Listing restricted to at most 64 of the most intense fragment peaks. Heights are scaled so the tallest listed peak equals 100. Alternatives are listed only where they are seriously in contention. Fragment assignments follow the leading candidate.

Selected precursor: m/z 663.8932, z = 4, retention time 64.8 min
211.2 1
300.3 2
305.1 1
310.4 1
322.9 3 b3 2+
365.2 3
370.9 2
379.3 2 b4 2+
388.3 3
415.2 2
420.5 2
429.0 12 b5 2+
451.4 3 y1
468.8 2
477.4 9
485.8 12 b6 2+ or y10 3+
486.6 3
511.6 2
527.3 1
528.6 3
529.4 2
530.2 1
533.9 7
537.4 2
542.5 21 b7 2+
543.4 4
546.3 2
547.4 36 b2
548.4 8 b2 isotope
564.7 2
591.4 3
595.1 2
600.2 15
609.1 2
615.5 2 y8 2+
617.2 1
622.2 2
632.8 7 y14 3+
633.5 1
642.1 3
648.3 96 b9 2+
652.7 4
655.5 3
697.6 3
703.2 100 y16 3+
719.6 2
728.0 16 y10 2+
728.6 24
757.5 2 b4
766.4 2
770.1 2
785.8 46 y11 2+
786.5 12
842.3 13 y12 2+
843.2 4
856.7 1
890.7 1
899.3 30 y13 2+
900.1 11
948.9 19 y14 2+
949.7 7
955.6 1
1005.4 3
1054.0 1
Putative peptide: NK(tmtpro)PIVNIDPQTAELNHLK(tmtpro)
Probability: 99%
Calculated mass: 2651.5256 Da; Matched intensity: 72%; Backbone bonds with an ion: 10 of 17; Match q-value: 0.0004; Observed mass: 2651.544 Da; Order taken from the database: N1-K2, T11-L17

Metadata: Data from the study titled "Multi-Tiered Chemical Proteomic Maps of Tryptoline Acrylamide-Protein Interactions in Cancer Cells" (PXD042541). Origin (species): Homo sapiens. Conditions of this sample: strain: Ramos; material: cells. The sample was digested using trypsin. Ions fragmented via CID. Expect fragment mass errors of up to 0.5 m/z.